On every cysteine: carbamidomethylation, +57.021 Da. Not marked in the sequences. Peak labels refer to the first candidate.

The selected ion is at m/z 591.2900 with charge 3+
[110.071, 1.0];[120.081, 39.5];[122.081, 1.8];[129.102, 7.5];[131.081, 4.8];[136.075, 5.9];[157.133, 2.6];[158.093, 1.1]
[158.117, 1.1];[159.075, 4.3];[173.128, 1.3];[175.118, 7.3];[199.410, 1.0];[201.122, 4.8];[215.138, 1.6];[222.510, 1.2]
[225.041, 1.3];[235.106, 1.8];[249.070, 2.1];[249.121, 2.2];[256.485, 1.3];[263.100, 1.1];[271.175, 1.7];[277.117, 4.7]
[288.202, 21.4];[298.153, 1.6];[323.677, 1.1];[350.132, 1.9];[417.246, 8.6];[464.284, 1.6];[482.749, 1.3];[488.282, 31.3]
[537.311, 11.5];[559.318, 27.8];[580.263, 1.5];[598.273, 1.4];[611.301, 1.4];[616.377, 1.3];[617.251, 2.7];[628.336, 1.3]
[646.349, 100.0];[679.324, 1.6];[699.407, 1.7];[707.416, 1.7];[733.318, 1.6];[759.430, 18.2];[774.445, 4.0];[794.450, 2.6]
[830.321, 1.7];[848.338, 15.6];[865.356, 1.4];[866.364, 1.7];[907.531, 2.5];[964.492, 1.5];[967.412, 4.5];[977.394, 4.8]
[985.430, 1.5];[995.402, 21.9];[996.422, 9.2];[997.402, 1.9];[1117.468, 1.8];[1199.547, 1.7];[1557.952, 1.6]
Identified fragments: 175.118 -> y1, 288.202 -> y2, 417.246 -> y3, 488.282 -> y4, 559.318 -> y5, 646.349 -> y6, 323.677 -> y6²⁺, 759.430 -> y7, 866.364 -> b8, 158.093 -> y1-NH3, 271.175 -> y2-NH3, 628.336 -> y6-H2O, 159.075 -> b2-NH3²⁺, 617.251 -> b5-H2O, 848.338 -> b8-H2O, 995.402 -> b9-H2O, 598.273 -> b11-H2O²⁺, 173.128 -> int(IS-CO), 201.122 -> int(IS), 350.132 -> int(YDA), 120.081 -> immonium F, 136.075 -> immonium Y
Possible identities:
- (ac)-KYDADSSGFISAAELR [90%]
PTMs: acetylation on the N-terminus
Molecular formula: C77H118N20O28
Calculated monoisotopic mass: 1770.8424 Da
Error: +3.2 ppm
Backbone bonds with an ion: 8 of 15
Protein: Secretagogin (SCGN, O76038)
Protein's organism: Homo sapiens
Observed mass: 1770.848 Da
Residues the ladder does not order: K1-G8

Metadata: The sample is from Homo sapiens. Enzymatic digestion was performed using trypsin. For these spectra the fragmentation method was HCD.